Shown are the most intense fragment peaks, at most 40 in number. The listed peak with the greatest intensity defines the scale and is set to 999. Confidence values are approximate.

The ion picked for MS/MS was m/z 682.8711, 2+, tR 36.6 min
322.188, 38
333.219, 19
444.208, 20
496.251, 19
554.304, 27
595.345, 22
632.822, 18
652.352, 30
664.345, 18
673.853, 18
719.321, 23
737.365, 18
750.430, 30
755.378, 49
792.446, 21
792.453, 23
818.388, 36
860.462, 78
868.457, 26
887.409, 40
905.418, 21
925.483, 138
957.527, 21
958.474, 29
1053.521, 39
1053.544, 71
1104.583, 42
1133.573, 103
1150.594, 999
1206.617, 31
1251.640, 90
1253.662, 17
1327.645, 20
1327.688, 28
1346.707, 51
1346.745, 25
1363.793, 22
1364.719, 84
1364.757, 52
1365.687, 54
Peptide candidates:
#1 ITPQGLC[Carbamidomethyl]YVSVK: confident, 99%
Molecular formula: C61H101N15O18S | Mass error: +7.8 ppm | Explained intensity: 65% | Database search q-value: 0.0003 | Neutral mass: 1363.728 Da
Ions assigned:
322.188, 38 (?)
333.219, 19 (?)
444.208, 20 (?)
496.251, 19 (?)
554.304, 27 (?)
595.345, 22 (y5)
632.822, 18 (?)
652.352, 30 (?)
664.345, 18 (?)
673.853, 18 (?)
719.321, 23 (int(PQGLC[Carbamidomethyl]Y))
737.365, 18 (y6-18)
750.430, 30 (?)
755.378, 49 (y6)
792.446, 21 (?)
792.453, 23 (?)
818.388, 36 (?)
860.462, 78 (?)
868.457, 26 (y7)
887.409, 40 (?)
905.418, 21 (?)
925.483, 138 (y8)
957.527, 21 (?)
958.474, 29 (?)
1053.521, 39 (?)
1053.544, 71 (y9)
1104.583, 42 (?)
1133.573, 103 (y10-17)
1150.594, 999 (y10)
1206.617, 31 (?)
1251.640, 90 (y11)
1253.662, 17 (?)
1327.645, 20 (?)
1327.688, 28 (?)
1346.707, 51 (?)
1346.745, 25 (?)
1363.793, 22 (?)
1364.719, 84 (precursor)
1364.757, 52 (?)
1365.687, 54 (?)

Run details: Derived from Chryseobacterium nematophagum. Sample conditions: material: culture supernatant (secreted proteins); time: overnight culture; extract: TCA precipitation. Digested with trypsin. Which instrument? timsTOF HT.